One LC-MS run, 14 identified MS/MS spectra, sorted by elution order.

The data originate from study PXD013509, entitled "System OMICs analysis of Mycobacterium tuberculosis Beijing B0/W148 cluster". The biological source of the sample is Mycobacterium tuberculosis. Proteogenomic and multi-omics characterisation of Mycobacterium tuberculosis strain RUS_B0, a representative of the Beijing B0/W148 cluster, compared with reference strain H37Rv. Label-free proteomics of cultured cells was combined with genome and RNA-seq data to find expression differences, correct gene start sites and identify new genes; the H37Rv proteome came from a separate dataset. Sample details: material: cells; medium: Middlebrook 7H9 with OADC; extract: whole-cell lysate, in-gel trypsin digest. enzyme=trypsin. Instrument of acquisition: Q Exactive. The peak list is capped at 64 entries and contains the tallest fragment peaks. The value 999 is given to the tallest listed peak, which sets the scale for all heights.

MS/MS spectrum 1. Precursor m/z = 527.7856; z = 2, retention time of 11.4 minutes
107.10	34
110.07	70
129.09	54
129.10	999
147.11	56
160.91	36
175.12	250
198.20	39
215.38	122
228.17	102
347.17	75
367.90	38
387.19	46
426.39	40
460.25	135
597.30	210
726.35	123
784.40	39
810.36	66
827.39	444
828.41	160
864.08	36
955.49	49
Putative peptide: VKTEHLGDR
Conf.: secure, 99%
Other contenders: none close
Bonds covered: 7 of 8
Species: Mycobacterium tuberculosis
Measured neutral mass: 1053.557 Da
Assignments:
y1	175.12
y3	347.17
y4	460.25
y5	597.30
y6	726.35
y7	827.39
y8	955.49
b2	228.17
imm. H	110.07

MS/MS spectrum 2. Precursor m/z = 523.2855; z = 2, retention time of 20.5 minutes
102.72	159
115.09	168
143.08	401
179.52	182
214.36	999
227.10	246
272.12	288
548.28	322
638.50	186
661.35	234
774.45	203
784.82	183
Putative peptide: AAELLASTNR
Conf.: probable, 90%
Other contenders: none close
Bonds covered: 3 of 9
Species: Mycobacterium tuberculosis
Measured neutral mass: 1044.556 Da
Assignments:
y5	548.28
y7	774.45
b2	143.08
b3	272.12
a2	115.09

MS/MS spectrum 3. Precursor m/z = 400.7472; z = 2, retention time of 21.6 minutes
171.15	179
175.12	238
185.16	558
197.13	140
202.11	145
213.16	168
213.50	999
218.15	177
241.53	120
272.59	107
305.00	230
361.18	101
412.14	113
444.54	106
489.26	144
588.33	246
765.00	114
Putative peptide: VLVGVDAK
Conf.: probable, 90%
Other contenders: none close
Bonds covered: 3 of 7
Measured neutral mass: 799.480 Da
Assignments:
y2	218.15
y5	489.26
y6	588.33
b2	213.16
a2	185.16

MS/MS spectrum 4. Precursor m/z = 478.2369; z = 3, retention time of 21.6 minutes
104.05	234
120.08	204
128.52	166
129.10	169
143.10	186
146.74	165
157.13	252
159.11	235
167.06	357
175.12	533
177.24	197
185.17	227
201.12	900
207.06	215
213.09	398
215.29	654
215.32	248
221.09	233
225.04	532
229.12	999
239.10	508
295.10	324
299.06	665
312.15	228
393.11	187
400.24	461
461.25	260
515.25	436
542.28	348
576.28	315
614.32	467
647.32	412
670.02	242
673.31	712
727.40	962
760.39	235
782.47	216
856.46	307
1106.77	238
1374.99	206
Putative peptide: QRADAMLADAQSR
Conf.: secure, 99%
Other contenders: none close
Bonds covered: 6 of 12
Species: Mycobacterium tuberculosis
Measured neutral mass: 1431.689 Da
Assignments:
y1	175.12
y4	461.25
y5	576.28
y6	647.32
y7	760.39
b5	542.28
b6	673.31
imm. M	104.05

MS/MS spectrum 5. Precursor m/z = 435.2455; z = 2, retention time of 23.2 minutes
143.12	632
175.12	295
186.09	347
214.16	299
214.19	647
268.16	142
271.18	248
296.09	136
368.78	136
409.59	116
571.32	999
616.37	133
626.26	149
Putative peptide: GAGIPAVER
Conf.: probable, 90%
Other contenders: none close
Bonds covered: 3 of 8
Species: Mycobacterium tuberculosis
Measured neutral mass: 868.476 Da
Assignments:
y1	175.12
y5	571.32
b3	186.09
internal GIP	268.16

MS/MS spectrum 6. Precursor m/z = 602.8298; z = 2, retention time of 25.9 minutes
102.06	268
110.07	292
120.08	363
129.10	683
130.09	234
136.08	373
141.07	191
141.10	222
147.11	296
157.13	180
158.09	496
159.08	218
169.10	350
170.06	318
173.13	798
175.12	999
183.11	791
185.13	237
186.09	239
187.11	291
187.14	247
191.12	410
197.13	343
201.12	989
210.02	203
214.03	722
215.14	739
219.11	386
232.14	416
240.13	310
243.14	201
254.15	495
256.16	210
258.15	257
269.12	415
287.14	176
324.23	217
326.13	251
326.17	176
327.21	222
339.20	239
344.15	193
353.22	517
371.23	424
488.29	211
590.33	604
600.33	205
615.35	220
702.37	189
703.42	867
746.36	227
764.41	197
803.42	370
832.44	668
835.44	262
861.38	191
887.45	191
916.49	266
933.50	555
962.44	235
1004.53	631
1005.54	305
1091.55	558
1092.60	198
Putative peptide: ISATEINTTVR
Conf.: secure, 99%
Other contenders: none close
Bonds covered: 7 of 10
Species: Mycobacterium tuberculosis
Measured neutral mass: 1203.645 Da
Assignments:
y1	175.12
y5	590.33
y6	703.42
y7	832.44
y8	933.50
y9	1004.53
y10	1091.55
b2	201.12
y1-NH3	158.09
b2-H2O	183.11
b3-H2O	254.15
a2	173.13
imm. E	102.06

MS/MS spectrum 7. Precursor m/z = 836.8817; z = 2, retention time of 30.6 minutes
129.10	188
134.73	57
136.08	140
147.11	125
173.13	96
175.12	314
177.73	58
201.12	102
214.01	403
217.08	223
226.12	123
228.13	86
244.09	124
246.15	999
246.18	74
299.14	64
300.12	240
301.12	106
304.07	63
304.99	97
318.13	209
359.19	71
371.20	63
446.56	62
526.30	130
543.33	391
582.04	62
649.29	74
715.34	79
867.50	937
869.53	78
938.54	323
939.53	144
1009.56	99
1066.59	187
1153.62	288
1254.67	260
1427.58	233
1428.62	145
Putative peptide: NEGYISDFRTEDAR
Conf.: probable, 90%
Other contenders: none close
Bonds covered: 4 of 13
Species: Mycobacterium tuberculosis
Measured neutral mass: 1671.749 Da
Assignments:
y1	175.12
y2	246.15
y12++	715.34
b2	244.09
b3	301.12
b12	1427.58
imm. Y	136.08
Likely interfering peptide: TDTVTSGAAPAGVPGTLR (2+), giving b2 217.08, b3 318.13, y9 867.50, y10 938.54, y12 1066.59, y14 1254.67

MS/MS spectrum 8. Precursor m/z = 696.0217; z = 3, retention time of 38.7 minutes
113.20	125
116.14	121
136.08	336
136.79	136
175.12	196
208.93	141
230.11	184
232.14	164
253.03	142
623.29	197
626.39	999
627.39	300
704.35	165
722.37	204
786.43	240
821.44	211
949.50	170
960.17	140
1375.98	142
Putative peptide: ANAQHTVVTQSYC(+57.02)PLALGR
Conf.: probable, 90%
Other contenders: none close
Bonds covered: 8 of 18
Species: Mycobacterium tuberculosis
Measured neutral mass: 2085.043 Da
Assignments:
y1	175.12
y2	232.14
y6	626.39
y7	786.43
y8	949.50
b6	623.29
b7	722.37
b8	821.44
b7-H2O	704.35
internal TQ	230.11
imm. Y	136.08

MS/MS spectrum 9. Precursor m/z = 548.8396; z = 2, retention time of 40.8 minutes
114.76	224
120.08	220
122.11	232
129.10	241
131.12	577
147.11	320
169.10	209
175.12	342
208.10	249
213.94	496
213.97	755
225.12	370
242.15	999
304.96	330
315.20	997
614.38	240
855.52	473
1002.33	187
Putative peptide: LQLQVSLPAK
Conf.: probable, 90%
Other contenders: none close
Bonds covered: 4 of 9
Species: Mycobacterium tuberculosis
Measured neutral mass: 1095.665 Da
Assignments:
y1	147.11
y3	315.20
y6	614.38
y8	855.52
b2	242.15
b2-NH3	225.12
internal PA	169.10

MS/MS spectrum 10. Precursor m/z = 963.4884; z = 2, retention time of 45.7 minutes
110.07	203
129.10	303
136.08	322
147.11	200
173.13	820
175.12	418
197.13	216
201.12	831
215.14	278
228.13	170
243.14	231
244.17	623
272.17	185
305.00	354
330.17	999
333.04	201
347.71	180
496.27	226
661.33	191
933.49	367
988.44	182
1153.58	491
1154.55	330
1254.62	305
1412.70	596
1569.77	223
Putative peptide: TVELAGTTGYSEQSLLEK
Conf.: probable, 90%
Other contenders: none close
Bonds covered: 7 of 17
Measured neutral mass: 1924.962 Da
Assignments:
y1	147.11
y8	933.49
y10	1153.58
y11	1254.62
y13	1412.70
b2	201.12
b3	330.17
y1-H2O	129.10
b5-H2O	496.27
a2	173.13
imm. Y	136.08

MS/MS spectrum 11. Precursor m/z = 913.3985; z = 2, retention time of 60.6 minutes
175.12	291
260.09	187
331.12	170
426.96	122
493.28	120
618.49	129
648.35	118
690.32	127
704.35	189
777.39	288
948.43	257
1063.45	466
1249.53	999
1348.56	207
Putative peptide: ASGDFVWDEDESEALR
Conf.: probable, 90%
Other contenders: none close
Bonds covered: 6 of 15
Species: Mycobacterium tuberculosis
Measured neutral mass: 1824.782 Da
Assignments:
y1	175.12
y6	704.35
y8	948.43
y9	1063.45
y10	1249.53
b4	331.12
internal SGD	260.09

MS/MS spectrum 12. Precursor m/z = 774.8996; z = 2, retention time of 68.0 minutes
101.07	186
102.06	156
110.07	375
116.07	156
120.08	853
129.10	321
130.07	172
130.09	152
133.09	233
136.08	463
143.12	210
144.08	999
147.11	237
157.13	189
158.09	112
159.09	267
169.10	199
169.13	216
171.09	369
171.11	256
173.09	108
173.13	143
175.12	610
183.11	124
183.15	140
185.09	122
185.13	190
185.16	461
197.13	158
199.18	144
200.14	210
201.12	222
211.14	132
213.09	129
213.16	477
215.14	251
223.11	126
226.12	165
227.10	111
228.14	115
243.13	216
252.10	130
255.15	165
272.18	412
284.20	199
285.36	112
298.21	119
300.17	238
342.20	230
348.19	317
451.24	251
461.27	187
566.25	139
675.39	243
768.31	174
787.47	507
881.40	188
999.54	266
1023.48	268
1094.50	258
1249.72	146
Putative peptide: VLELAAALSDDFER
Conf.: secure, 99%
Other contenders: none close
Bonds covered: 9 of 13
Species: Mycobacterium tuberculosis
Measured neutral mass: 1547.785 Da
Assignments:
y1	175.12
y3	451.24
y4	566.25
y6	768.31
y7	881.40
y9	1023.48
y10	1094.50
b2	213.16
b3	342.20
y1-NH3	158.09
a2	185.16
imm. E	102.06
imm. F	120.08

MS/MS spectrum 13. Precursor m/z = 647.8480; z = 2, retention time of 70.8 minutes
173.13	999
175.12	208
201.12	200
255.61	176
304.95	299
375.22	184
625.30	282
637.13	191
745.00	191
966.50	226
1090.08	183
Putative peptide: SIQEVISYLDK
Conf.: probable, 90%
Other contenders: none close
Bonds covered: 3 of 10
Species: Mycobacterium tuberculosis
Measured neutral mass: 1293.681 Da
Assignments:
y3	375.22
y8	966.50
b2	201.12
a2	173.13

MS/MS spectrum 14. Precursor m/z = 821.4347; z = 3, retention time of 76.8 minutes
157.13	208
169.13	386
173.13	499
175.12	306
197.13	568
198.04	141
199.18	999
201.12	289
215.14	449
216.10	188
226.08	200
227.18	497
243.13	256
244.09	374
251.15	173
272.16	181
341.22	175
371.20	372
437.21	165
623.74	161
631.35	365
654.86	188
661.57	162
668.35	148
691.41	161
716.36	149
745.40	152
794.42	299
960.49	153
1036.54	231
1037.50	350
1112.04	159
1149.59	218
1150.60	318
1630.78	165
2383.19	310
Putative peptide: LLNEQLTSELTAINQYFLHSK
Conf.: probable, 90%
Other contenders: none close
Bonds covered: 7 of 20
Species: Mycobacterium tuberculosis
Measured neutral mass: 2461.282 Da
Assignments:
y3	371.20
y5	631.35
y6	794.42
y8	1036.54
y9	1149.59
b2	227.18
b3	341.22
a2	199.18